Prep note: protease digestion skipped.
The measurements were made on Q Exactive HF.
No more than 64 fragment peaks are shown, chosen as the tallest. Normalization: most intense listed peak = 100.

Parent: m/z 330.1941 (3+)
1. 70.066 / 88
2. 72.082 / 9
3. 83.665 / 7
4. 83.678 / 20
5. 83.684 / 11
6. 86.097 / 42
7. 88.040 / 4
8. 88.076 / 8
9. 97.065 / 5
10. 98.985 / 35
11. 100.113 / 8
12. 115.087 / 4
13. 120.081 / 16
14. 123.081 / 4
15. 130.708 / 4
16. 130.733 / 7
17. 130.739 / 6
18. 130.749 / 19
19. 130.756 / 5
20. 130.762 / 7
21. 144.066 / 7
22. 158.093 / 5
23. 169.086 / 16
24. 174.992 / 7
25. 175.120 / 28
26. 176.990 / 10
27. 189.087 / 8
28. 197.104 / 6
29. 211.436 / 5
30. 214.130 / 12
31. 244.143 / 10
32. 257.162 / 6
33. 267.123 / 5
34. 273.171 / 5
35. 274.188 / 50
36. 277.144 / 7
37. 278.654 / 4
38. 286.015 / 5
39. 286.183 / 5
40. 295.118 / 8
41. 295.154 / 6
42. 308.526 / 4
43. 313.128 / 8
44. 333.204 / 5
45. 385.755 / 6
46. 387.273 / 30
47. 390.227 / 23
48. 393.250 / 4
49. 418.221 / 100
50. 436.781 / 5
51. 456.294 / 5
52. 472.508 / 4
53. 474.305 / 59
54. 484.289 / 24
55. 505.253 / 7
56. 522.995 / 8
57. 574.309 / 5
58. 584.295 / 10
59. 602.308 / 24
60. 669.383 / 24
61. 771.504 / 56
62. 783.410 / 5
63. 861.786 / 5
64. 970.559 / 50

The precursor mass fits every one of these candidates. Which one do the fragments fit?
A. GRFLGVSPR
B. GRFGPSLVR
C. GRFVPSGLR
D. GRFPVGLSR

Candidate B.

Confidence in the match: high, 99%
Peak assignments:
- P immonium, 70.07
- V immonium, 72.08
- L/I immonium, 86.10
- F immonium, 120.08
- y1-NH3, 158.09
- y1, 175.12
- b2-NH3, 197.10
- b2, 214.13
- y2-NH3, 257.16
- y2, 274.19
- y5++, 286.18
- a3, 333.20
- y3, 387.27
- a4, 390.23
- b4, 418.22
- y4-H2O, 456.29
- y4, 474.31
- a6, 574.31
- b6-H2O, 584.30
- b6, 602.31